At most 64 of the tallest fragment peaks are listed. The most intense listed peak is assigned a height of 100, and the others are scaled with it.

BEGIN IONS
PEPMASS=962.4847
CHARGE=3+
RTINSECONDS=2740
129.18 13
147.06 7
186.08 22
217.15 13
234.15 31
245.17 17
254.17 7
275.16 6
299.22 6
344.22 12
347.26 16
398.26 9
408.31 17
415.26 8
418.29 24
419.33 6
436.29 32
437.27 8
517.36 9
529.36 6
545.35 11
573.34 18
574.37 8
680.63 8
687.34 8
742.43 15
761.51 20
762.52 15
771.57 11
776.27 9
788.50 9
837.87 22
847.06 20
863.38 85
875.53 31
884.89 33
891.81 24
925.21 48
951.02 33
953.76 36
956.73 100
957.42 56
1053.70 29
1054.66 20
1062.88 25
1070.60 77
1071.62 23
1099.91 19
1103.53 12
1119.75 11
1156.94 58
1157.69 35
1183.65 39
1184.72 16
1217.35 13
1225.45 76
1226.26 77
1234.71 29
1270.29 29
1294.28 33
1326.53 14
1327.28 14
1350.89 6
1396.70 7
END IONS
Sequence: unassigned

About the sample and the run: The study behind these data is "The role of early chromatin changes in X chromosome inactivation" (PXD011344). Taxonomy: Mus musculus. Experimental condition: strain: TX1072 female embryonic stem cell line or derived clone; material: embryonic stem cell nuclear extract; extract: anti-FLAG immunoprecipitation, on-bead digest. Proteins were cut into peptides with trypsin. Spectra from Orbitrap Fusion, fragmentation method HCD. Fragment m/z values are accurate only to about 0.5.